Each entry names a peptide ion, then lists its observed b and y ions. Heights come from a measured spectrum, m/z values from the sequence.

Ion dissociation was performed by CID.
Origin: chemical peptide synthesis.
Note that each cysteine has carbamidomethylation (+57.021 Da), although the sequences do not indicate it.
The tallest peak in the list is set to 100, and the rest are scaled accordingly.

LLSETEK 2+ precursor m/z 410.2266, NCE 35
227.175: 26 "b(2)"
377.203: 1 "y(3)"
506.246: 2 "y(4)"
593.278: 100 "y(5)"
706.362: 5 "y(6)"

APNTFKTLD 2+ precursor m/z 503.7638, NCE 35
169.097: 6 "b(2)"
247.129: 5 "y(2)"
283.140: 2 "b(3)"
330.179: 4 "b(6)²⁺"
348.177: 3 "y(3)"
362.697: 3 "y(6)²⁺"
380.703: 3 "b(7)²⁺"
384.188: 12 "b(4)"
419.719: 12 "y(7)²⁺"
437.245: 24 "b(8)²⁺"
468.245: 100 "y(8)²⁺"
476.271: 19 "y(4)"
531.256: 12 "b(5)"
623.340: 42 "y(5)"
659.351: 12 "b(6)"
724.388: 28 "y(6)"
760.399: 9 "b(7)"
838.430: 40 "y(7)"
873.483: 19 "b(8)"
935.483: 1 "y(8)"

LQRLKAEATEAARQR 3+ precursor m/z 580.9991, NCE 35
175.119: 5 "y(1)"
230.143: 2 "y(3)²⁺"
242.150: 6 "b(2)"
265.662: 1 "y(4)²⁺"
301.180: 38 "y(5)²⁺"
303.178: 9 "y(2)"
320.219: 1 "b(5)²⁺"
355.737: 6 "b(6)²⁺"
365.701: 3 "y(6)²⁺"
398.251: 18 "b(3)"
416.225: 7 "y(7)²⁺"
420.259: 4 "b(7)²⁺"
451.744: 100 "y(8)²⁺"
455.777: 5 "b(8)²⁺"
459.279: 3 "y(3)"
506.301: 3 "b(9)²⁺"
511.335: 8 "b(4)"
516.265: 6 "y(9)²⁺"
530.316: 5 "y(4)"
551.784: 21 "y(10)²⁺"
570.822: 2 "b(10)²⁺"
601.353: 6 "y(5)"
606.341: 4 "b(11)²⁺"
615.831: 26 "y(11)²⁺"
639.430: 11 "b(5)"
641.859: 2 "b(12)²⁺"
672.373: 32 "y(12)²⁺"
710.467: 10 "b(6)"
719.910: 38 "b(13)²⁺"
730.395: 5 "y(6)"
750.424: 4 "y(13)²⁺"
783.939: 47 "b(14)²⁺"
814.453: 13 "y(14)²⁺"
831.443: 6 "y(7)"
839.510: 38 "b(7)"
902.480: 2 "y(8)"
910.547: 6 "b(8)"
1140.637: 12 "b(10)"

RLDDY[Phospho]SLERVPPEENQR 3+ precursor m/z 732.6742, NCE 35
250.627: 1 "b(4)²⁺"
270.192: 10 "b(2)"
303.178: 3 "y(2)"
385.219: 18 "b(3)"
386.683: 6 "y(6)²⁺"
415.658: 2 "b(6)²⁺"
417.220: 11 "y(3)"
435.209: 13 "y(7)²⁺"
472.200: 2 "b(7)²⁺"
484.743: 1 "y(8)²⁺"
500.246: 52 "b(4)"
536.721: 2 "b(8)²⁺"
546.263: 18 "y(4)"
562.794: 41 "y(9)²⁺"
614.772: 73 "b(9)²⁺"
627.315: 12 "y(10)²⁺"
664.306: 40 "b(10)²⁺"
675.306: 9 "y(5)"
683.857: 15 "y(11)²⁺"
712.832: 20 "b(11)²⁺"
727.373: 2 "y(12)²⁺"
743.276: 1 "b(5)"
761.359: 2 "b(12)²⁺"
772.358: 11 "y(6)"
825.880: 23 "b(13)²⁺"
830.308: 4 "b(6)"
848.888: 82 "y(13)²⁺"
869.411: 100 "y(7)"
890.401: 18 "b(14)²⁺"
906.402: 36 "y(14)²⁺"
943.392: 11 "b(7)"
947.423: 11 "b(15)²⁺"
963.915: 42 "y(15)²⁺"
968.480: 29 "y(8)"
1011.452: 13 "b(16)²⁺"
1020.457: 11 "y(16)²⁺"
1072.435: 18 "b(8)"
1228.536: 2 "b(9)"
1253.623: 1 "y(10)"
1327.604: 6 "b(10)"

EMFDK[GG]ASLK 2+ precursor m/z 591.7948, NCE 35
260.197: 12 "y(2)"
261.090: 18 "b(2)"
330.706: 3 "y(5)²⁺"
347.229: 46 "y(3)"
388.219: 5 "y(6)²⁺"
408.159: 5 "b(3)"
418.266: 55 "y(4)"
418.684: 10 "b(6)²⁺"
462.200: 100 "b(7)²⁺"
518.742: 2 "b(8)²⁺"
523.186: 14 "b(4)"
527.273: 19 "y(8)²⁺"
660.404: 61 "y(5)"
765.324: 8 "b(5)"
775.431: 55 "y(6)"
836.361: 9 "b(6)"
922.499: 69 "y(7)"
923.393: 29 "b(7)"
1036.477: 14 "b(8)"
1053.540: 1 "y(8)"